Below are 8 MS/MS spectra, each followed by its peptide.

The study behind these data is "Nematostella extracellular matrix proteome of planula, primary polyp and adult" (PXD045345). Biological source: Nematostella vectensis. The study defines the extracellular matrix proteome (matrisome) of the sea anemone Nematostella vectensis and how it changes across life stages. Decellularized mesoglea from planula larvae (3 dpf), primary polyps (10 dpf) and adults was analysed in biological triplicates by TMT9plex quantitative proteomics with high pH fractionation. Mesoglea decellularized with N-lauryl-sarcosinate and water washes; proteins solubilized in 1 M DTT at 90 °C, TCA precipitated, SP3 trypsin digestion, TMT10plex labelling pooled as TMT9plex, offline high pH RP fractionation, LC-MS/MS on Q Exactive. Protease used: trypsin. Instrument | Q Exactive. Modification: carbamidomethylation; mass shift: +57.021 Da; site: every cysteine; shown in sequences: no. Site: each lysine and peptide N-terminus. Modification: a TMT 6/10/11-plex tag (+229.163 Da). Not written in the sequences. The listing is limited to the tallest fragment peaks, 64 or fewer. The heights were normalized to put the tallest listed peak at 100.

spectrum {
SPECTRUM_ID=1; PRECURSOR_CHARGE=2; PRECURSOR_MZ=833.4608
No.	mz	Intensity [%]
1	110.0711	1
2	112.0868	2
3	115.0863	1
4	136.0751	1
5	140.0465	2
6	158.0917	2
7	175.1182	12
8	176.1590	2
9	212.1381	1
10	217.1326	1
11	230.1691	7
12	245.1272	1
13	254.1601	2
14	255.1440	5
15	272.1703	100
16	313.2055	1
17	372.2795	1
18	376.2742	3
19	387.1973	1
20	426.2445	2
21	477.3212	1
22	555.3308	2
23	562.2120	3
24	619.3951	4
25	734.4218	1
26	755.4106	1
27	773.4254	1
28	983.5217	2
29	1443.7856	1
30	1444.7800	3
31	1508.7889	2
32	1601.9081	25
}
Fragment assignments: 376.27 -> y1, 477.32 -> y2, 619.40 -> y4, 734.42 -> y5, 555.33 -> b3-CH4SO, 755.41 -> b5-CH4SO, 983.52 -> b7-CH4SO, 230.17 -> tag ion
Candidate: M(ox)IEAELDAATK (confidence 0.90)
Molecular formula: C66[13C]8H126N14[15N]2O24S
Monoisotopic mass: 1664.9061 Da
Cleavages seen: 4 of 10
Protein: Laminin subunit beta-1 (NEMVEDRAFT_v1g187372, A7S9X8)
Measured neutral mass: 1664.907 Da
Residues the ladder does not order: M1-L6

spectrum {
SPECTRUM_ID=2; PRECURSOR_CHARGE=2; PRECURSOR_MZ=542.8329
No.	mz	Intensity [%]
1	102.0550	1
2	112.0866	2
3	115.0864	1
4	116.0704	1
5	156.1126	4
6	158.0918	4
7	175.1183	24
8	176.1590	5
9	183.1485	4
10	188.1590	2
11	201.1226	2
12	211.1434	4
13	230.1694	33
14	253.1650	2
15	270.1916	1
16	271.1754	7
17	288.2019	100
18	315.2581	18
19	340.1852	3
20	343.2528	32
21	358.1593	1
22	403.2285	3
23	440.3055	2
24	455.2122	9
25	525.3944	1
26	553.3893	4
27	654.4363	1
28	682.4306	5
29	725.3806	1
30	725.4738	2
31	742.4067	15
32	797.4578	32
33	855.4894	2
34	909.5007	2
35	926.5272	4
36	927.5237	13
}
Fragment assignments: 175.12 -> y1, 288.20 -> y2, 403.23 -> y3, 742.41 -> y6, 343.25 -> b1, 440.31 -> b2, 553.39 -> b3, 682.43 -> b4, 797.46 -> b5, 158.09 -> y1-NH3, 270.19 -> y2-H2O, 271.18 -> y2-NH3, 725.38 -> y6-NH3, 315.26 -> a1, 525.39 -> a3, 654.44 -> a4, 183.15 -> PL-CO internal, 211.14 -> PL internal, 340.19 -> PLE internal, 358.16 -> LED internal, 455.21 -> PLED internal, 102.06 -> immonium E, 112.09 -> immonium R-NH3, 230.17 -> tag ion
Candidate: LPLEDIR (confidence 0.99)
Molecular formula: C46[13C]4H86N11[15N]O14
Monoisotopic mass: 1083.6491 Da
Cleavages seen: 6 of 6
Protein: Endophilin-A (NEMVEDRAFT_v1g194841, A7SYP4)
Measured neutral mass: 1083.651 Da
Residues the ladder does not order: none

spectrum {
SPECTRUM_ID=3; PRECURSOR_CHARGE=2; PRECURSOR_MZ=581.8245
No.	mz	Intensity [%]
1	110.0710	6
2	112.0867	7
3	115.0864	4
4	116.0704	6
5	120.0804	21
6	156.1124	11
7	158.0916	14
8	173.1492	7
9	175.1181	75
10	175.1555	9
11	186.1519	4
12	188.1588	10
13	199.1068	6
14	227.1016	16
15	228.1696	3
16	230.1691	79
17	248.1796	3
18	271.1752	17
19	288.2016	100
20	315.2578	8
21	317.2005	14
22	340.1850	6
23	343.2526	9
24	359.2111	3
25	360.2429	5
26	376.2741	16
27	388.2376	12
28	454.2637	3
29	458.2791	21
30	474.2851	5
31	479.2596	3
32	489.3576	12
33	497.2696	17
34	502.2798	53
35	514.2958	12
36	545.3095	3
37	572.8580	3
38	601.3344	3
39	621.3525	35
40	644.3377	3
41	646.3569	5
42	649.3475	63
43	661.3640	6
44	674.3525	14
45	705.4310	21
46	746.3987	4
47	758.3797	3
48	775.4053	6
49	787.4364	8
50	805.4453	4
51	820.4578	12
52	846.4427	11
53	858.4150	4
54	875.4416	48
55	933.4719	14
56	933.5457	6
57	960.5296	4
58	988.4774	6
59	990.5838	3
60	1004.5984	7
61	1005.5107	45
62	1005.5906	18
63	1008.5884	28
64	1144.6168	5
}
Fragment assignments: 175.12 -> y1, 288.20 -> y2, 514.30 -> y4, 661.36 -> y5, 775.41 -> y6, 846.44 -> y7, 317.20 -> b1, 388.24 -> b2, 502.28 -> b3, 649.35 -> b4, 746.40 -> b5, 875.44 -> b6, 158.09 -> y1-NH3, 271.18 -> y2-NH3, 497.27 -> y4-NH3, 644.34 -> y5-NH3, 758.38 -> y6-NH3, 858.42 -> b6-NH3, 360.24 -> a2, 474.29 -> a3, 621.35 -> a4, 199.11 -> PE-CO internal, 227.10 -> PE internal, 340.19 -> PEL internal, 112.09 -> immonium R-NH3, 120.08 -> immonium F, 230.17 -> tag ion
Candidate: SANFPELR (confidence 0.99)
Molecular formula: C49[13C]4H84N13[15N]O15
Monoisotopic mass: 1161.6345 Da
Cleavages seen: 7 of 7
Protein: Agmatine deiminase (NEMVEDRAFT_v1g201408, A7RSD4)
Measured neutral mass: 1161.634 Da
Residues the ladder does not order: none

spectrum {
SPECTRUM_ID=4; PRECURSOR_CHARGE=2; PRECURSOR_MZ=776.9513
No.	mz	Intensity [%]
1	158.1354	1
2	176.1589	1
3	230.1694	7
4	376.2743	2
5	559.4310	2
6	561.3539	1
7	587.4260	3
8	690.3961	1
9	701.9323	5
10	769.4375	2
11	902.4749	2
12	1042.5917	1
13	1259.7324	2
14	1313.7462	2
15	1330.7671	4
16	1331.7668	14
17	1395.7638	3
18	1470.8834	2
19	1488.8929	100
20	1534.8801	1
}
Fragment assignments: 376.27 -> y1, 561.35 -> y3, 690.40 -> y4, 587.43 -> b1, 902.47 -> y6-CH4SO, 1042.59 -> b5-CH4SO, 559.43 -> a1, 230.17 -> tag ion
Candidate: KM(ox)EENAK (confidence 0.90)
Molecular formula: C58[13C]12H120N13[15N]3O20S
Monoisotopic mass: 1551.8899 Da
Cleavages seen: 4 of 6
Protein: EF-hand domain-containing protein (NEMVEDRAFT_v1g131227, A7STK5)
Measured neutral mass: 1551.888 Da
Residues the ladder does not order: M2-E3, N5-A6

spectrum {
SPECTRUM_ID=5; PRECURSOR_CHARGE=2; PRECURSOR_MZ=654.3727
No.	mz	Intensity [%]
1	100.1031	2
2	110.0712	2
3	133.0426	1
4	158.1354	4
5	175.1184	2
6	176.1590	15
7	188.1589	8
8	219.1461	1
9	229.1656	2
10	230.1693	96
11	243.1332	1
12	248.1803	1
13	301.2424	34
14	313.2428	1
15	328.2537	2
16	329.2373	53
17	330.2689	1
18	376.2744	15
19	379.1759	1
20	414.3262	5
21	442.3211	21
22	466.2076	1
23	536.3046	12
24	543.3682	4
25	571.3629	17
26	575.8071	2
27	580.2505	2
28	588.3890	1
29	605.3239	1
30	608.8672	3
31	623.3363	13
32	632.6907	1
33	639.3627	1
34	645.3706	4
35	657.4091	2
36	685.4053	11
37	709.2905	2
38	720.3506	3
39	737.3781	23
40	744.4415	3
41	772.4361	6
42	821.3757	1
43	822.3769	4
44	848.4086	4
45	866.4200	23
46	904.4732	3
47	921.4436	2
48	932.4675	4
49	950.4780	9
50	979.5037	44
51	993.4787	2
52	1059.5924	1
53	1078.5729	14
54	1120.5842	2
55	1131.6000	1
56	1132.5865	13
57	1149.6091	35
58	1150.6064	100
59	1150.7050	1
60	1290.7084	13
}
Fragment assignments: 376.27 -> y1, 536.30 -> y2, 623.34 -> y3, 737.38 -> y4, 866.42 -> y5, 979.50 -> y6, 329.24 -> b1, 442.32 -> b2, 571.36 -> b3, 685.41 -> b4, 772.44 -> b5, 932.47 -> b6, 605.32 -> y3-H2O, 720.35 -> y4-NH3, 848.41 -> y5-H2O, 301.24 -> a1, 414.33 -> a2, 543.37 -> a3, 657.41 -> a4, 744.44 -> a5, 904.47 -> a6, 645.37 -> prec-H2O^2, 243.13 -> IE internal, 133.04 -> immonium C(cam), 230.17 -> tag ion
Candidate: VIENSCK (confidence 0.99)
Molecular formula: C50[13C]8H100N12[15N]2O17S
Monoisotopic mass: 1306.7321 Da
Cleavages seen: 6 of 6
Measured neutral mass: 1306.731 Da
Residues the ladder does not order: none

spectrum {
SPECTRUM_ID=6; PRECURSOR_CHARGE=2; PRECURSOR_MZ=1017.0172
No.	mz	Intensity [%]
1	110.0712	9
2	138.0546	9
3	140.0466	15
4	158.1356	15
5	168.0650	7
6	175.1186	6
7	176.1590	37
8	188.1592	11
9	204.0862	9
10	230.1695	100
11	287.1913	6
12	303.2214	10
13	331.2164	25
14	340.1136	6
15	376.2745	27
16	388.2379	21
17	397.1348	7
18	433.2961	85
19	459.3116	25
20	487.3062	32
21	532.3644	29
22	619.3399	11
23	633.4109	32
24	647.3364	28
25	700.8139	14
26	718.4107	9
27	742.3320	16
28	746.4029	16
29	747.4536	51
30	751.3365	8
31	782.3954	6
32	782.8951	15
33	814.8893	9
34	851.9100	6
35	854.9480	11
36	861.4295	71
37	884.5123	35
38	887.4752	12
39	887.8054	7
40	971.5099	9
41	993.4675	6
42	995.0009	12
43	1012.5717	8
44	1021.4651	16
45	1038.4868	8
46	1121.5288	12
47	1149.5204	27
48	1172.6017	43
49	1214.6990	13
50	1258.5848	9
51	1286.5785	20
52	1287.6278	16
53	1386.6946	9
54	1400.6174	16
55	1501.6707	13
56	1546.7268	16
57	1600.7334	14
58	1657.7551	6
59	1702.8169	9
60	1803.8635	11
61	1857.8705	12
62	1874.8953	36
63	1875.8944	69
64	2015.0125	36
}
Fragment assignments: 376.27 -> y1, 433.30 -> y2, 532.36 -> y3, 633.41 -> y4, 747.45 -> y5, 884.51 -> y6, 1012.57 -> y7, 1172.60 -> y8, 1287.63 -> y9, 1386.69 -> y10, 1546.73 -> y11, 1702.82 -> y13, 851.91 -> y13^2, 331.22 -> b1, 388.24 -> b2, 487.31 -> b3, 647.34 -> b4, 746.40 -> b5, 861.43 -> b6, 1021.47 -> b7, 1149.52 -> b8, 1286.58 -> b9, 1400.62 -> b10, 700.81 -> b10^2, 1501.67 -> b11, 751.34 -> b11^2, 1600.73 -> b12, 1657.76 -> b13, 814.89 -> y12-NH3^2, 742.33 -> b11-H2O^2, 303.22 -> a1, 459.31 -> a3, 619.34 -> a4, 718.41 -> a5, 993.47 -> a7, 1121.53 -> a8, 1258.58 -> a9, 110.07 -> immonium H, 230.17 -> tag ion
Candidate: TGVCVDCQHNTVGK (confidence 0.99)
Molecular formula: C78[13C]8H143N23[15N]2O27S2
Monoisotopic mass: 2032.0236 Da
Cleavages seen: 13 of 13
Protein: Laminin subunit beta-1 (NEMVEDRAFT_v1g187372, A7S9X8)
Measured neutral mass: 2032.020 Da
Residues the ladder does not order: none

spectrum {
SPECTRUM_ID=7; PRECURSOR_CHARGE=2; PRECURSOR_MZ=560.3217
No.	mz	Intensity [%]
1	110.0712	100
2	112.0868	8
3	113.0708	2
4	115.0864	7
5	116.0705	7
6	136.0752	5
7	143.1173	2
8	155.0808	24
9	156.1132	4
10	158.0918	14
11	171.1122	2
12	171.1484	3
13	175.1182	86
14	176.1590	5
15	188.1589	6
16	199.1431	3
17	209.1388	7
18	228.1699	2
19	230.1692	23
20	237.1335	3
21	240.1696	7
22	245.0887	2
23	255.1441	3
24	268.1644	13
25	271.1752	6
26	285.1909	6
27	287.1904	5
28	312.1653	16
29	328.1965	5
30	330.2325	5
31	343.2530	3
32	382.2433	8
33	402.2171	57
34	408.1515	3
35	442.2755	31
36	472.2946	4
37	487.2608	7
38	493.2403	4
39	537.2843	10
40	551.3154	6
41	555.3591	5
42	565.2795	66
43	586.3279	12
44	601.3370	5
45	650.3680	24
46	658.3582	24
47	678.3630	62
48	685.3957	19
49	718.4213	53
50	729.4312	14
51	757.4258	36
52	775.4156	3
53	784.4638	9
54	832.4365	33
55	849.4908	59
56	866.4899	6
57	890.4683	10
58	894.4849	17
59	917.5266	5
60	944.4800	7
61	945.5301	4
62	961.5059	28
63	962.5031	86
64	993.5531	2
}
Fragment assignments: 175.12 -> y1, 442.28 -> y4, 555.36 -> y5, 718.42 -> y6, 287.19 -> b1, 402.22 -> b2, 565.28 -> b3, 678.36 -> b4, 775.42 -> b5, 832.44 -> b6, 158.09 -> y1-NH3, 271.18 -> y2-NH3, 328.20 -> y3-NH3, 537.28 -> a3, 650.37 -> a4, 551.32 -> prec-H2O^2, 143.12 -> GI-CO internal, 155.08 -> PG internal, 171.11 -> GI internal, 268.16 -> IPG internal, 112.09 -> immonium R-NH3, 136.08 -> immonium Y, 230.17 -> tag ion
Candidate: GDYIPGIR (confidence 0.99)
Molecular formula: C48[13C]4H83N12[15N]O14
Monoisotopic mass: 1118.6287 Da
Cleavages seen: 7 of 7
Protein: Pyruvate dehydrogenase E1 component subunit alpha (NEMVEDRAFT_v1g233533, A7SRY1)
Measured neutral mass: 1118.629 Da
Residues the ladder does not order: none

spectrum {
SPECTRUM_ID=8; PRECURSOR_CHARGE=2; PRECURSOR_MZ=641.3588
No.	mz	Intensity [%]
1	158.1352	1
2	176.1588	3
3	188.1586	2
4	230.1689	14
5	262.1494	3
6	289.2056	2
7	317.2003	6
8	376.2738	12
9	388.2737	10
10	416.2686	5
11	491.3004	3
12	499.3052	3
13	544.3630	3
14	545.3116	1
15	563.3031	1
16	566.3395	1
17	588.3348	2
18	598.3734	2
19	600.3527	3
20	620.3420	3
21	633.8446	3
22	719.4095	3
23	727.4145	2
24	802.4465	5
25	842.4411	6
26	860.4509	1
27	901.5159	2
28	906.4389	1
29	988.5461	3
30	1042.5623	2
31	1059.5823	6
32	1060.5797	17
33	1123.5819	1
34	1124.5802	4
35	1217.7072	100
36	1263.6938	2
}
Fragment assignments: 376.27 -> y1, 491.30 -> y2, 620.34 -> y3, 719.41 -> y4, 317.20 -> b1, 416.27 -> b2, 563.30 -> b3, 906.44 -> b6, 802.45 -> y5-CH4SO, 901.52 -> y6-CH4SO, 499.31 -> b3-CH4SO, 598.37 -> b4-CH4SO, 727.41 -> b5-CH4SO, 842.44 -> b6-CH4SO, 289.21 -> a1, 388.27 -> a2, 230.17 -> tag ion
Candidate: SVM(ox)VEDK (confidence 0.99)
Molecular formula: C49[13C]8H98N10[15N]2O18S
Monoisotopic mass: 1280.7052 Da
Cleavages seen: 6 of 6
Protein: Pyruvate carboxylase (NEMVEDRAFT_v1g159334, A7RIZ0)
Measured neutral mass: 1280.703 Da
Residues the ladder does not order: none